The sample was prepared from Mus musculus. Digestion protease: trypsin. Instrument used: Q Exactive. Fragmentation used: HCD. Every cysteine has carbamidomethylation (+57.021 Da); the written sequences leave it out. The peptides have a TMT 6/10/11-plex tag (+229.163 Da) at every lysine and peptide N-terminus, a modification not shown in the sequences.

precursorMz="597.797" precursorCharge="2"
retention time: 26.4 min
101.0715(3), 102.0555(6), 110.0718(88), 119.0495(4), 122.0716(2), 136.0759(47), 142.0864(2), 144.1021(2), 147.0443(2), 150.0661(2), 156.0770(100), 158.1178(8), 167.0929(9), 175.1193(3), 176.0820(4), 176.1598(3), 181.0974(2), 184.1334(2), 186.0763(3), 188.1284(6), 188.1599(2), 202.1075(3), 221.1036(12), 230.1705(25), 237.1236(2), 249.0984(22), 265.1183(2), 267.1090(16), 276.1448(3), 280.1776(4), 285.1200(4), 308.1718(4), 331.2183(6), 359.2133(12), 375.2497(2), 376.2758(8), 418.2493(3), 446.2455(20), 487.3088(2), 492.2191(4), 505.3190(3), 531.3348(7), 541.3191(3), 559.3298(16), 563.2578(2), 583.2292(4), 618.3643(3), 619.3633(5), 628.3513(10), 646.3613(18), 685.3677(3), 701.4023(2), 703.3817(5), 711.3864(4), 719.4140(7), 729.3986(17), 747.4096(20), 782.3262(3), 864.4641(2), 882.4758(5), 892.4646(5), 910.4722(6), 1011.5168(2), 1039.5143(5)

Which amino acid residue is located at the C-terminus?
Histidine (H).

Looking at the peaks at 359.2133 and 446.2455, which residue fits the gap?
The spacing comes out at 87.0322. That corresponds to serine (S), residue mass 87.0320.

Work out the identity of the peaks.
102.0555 (immonium E), 110.0718 (immonium H), 136.0759 (immonium Y), 156.0770 (y1), 230.1705 (intact tag), 237.1236 (internal TY-28), 265.1183 (internal TY), 267.1090 (y2-18), 285.1200 (y2), 331.2183 (a1), 359.2133 (b1), 418.2493 (a2), 446.2455 (b2), 531.3348 (a3), 541.3191 (b3-18), 559.3298 (b3), 618.3643 (a4), 628.3513 (b4-18), 646.3613 (b4), 719.4140 (a5), 729.3986 (b5-18), 747.4096 (b5), 882.4758 (a6), 892.4646 (b6-18), 910.4722 (b6), 1011.5168 (a7), 1039.5143 (b7)

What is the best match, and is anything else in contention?
ESLSTYEH
Estimated confidence: 0.99

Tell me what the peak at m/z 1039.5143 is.
The signal at m/z 1039.5143 is annotated b7: the first 7 residues (ESLSTYE), charge 1+.

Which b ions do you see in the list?
b1, b2, b3, b4, b5, b6 and b7.